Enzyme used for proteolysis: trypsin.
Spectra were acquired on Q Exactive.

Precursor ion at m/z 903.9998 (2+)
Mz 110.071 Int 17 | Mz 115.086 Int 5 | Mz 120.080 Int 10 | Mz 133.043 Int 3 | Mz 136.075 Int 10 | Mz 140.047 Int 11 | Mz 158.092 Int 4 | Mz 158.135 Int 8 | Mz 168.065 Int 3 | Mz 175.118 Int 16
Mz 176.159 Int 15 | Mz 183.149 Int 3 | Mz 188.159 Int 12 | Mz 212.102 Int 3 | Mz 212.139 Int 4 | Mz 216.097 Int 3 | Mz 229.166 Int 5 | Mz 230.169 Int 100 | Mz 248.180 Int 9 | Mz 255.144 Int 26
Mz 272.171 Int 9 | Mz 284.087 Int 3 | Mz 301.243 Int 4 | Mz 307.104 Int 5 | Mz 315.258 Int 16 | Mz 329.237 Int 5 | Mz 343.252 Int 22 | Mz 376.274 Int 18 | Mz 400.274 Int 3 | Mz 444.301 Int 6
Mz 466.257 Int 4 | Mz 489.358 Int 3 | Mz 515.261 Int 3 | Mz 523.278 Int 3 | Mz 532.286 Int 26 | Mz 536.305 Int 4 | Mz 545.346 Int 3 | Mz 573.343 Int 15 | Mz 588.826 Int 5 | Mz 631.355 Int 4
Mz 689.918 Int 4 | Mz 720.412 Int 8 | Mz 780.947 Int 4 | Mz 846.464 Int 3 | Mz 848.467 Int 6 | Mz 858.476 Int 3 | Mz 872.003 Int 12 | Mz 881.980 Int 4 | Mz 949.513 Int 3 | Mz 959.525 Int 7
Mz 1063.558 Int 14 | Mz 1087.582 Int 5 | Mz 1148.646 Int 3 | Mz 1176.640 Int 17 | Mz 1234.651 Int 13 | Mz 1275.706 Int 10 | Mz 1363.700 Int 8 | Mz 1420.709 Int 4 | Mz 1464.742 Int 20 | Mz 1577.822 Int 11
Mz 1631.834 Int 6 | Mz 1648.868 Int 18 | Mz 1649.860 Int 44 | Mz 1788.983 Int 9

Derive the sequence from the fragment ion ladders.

The 2+ precursor at m/z 903.9998 corresponds to a neutral mass of 1805.985 Da.

y series, C-terminal residue first, counted from water plus a proton (19.018):
y1 175.118: +156.100 = R
y2 272.171: +97.053 = P
y4 532.286: +260.115 = tentatively L/I + M(+15.99), or P + Y, order unknown
y5 631.355: +99.069 = V
y7 858.476: +227.121 = tentatively A + R, or L/I + N, or Q + V, order unknown
y8 959.525: +101.049 = T
y9 1087.582: +128.057 = Q
y10 1234.651: +147.069 = F
y11 1363.700: +129.049 = E
y12 1464.742: +101.042 = T
From the end of the y ladder to the whole peptide (MH+): 342.25 = L/I with the terminal +229.16

b series | from N-terminus | start H+ (1.007):
b1 343.252: +342.245 = L/I with the terminal +229.16
b2 444.301: +101.049 = T
b3 573.343: +129.042 = E
b4 720.412: +147.069 = F
b5 848.467: +128.055 = Q
b6 949.513: +101.046 = T
b7 1063.558: +114.045 = N
b8 1176.640: +113.082 = L/I
b9 1275.706: +99.066 = V

Reading, N- to C-terminus: [+229.1629]-LTEFQTNLV<gap 260.115>PR (unresolved stretches are given as masses). I and L are not distinguished.

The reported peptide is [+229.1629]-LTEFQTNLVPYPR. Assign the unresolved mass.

260.115: PY, 260.116 by calculation
Whole peptide: calculated 1805.988 Da, measured 1805.985.

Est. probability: 99%
Identified fragments:
120.080: imm. F
136.075: imm. Y
158.092: y1-NH3
175.118: y1
216.097: TN internal
230.169: whole tag
255.144: y2-NH3
272.171: y2
315.258: a1
343.252: b1
444.301: b2
515.261: y4-NH3
532.286: y4
545.346: a3
573.343: b3
631.355: y5
720.412: b4
848.467: b5
858.476: y7
949.513: b6
959.525: y8
1063.558: b7
1087.582: y9
1148.646: a8
1176.640: b8
1234.651: y10
1275.706: b9
1363.700: y11
1464.742: y12